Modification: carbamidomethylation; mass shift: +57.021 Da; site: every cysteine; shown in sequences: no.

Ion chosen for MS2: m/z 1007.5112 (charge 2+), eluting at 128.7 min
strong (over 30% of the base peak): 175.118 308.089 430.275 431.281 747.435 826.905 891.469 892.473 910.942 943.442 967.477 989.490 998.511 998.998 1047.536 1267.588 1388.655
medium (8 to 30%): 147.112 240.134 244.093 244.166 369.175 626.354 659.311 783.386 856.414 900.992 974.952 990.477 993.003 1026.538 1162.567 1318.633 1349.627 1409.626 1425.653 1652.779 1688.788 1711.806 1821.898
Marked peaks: 175.118 (y1+ +R); 747.435 (y7+); 1047.536 (y10+ +QGD); 1162.567 (y11+ +D); 1388.655 (y13+ +PE); 626.354 (b6+); 967.477 (b9+ +PED); 1267.588 (b12+ +QGD); 1425.653 (b14+ +AS); 1711.806 (y16-NH3+); 856.414 (y16-NH3++); 1821.898 (b18-H2O+); 998.511 (prec-H2O++); 998.998 (prec-NH3++); 244.093 (internal DQ)
Peptide matches:
1. VSVPSRPEDQGDASLTISR (prob. 0.90)
Modifications: none
Bond coverage: 6 of 18
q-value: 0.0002
Taxon: Danio rerio
Residues whose order the peaks leave open: V1-R6, P7-E8, Q10-D12, A13-S14, L15-S18

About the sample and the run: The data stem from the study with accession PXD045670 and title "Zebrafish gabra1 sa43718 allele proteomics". Derived from Danio rerio. Sample conditions: material: whole brain homogenate. Enzyme used for proteolysis: trypsin. Instrument = Q Exactive.